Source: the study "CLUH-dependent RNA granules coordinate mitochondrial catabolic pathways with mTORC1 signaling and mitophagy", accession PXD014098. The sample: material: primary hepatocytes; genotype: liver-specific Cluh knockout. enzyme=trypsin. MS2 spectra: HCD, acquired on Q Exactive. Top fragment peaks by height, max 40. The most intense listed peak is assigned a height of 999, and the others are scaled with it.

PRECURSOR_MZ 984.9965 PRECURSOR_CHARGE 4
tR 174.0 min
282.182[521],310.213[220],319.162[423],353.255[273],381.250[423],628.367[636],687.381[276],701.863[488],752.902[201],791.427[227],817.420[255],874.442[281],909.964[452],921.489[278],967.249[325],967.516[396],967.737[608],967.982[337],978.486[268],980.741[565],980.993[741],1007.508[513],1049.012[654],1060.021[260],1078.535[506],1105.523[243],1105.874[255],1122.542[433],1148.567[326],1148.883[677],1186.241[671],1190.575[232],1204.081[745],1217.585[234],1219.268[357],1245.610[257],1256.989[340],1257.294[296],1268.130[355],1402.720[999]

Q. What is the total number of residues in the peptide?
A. It has 35 residues.

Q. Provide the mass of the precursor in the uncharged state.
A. 3935.957 Da, found by subtracting 1.00728 from the m/z and multiplying the difference by 4.

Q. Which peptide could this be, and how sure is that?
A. APLVLEQ[Deamidated]GLRGTHMENAYDFYKPNLASEYPLVDGK - 85%

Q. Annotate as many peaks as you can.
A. 282.182 (b3) | 310.213 (internal PLV) | 319.162 (y3) | 353.255 (a4) | 381.250 (b4) | 628.367 (y6) | 687.381 (b13^2) | 701.863 (y13^2) | 752.902 (b14^2) | 791.427 (y7) | 817.420 (b15^2) | 874.442 (b16^2) | 909.964 (b17^2) | 978.486 (y17^2) | 980.741 (precursor-17^4) | 980.993 (precursor-17^4 13C) | 1007.508 (y9) | 1049.012 (b19^2) | 1060.021 (y18^2) | 1078.535 (y10) | 1105.523 (y29^3) | 1122.542 (b20^2) | 1186.241 (y31^3) | 1204.081 (b21^2) | 1219.268 (y32^3) | 1268.130 (b22^2) | 1402.720 (y13)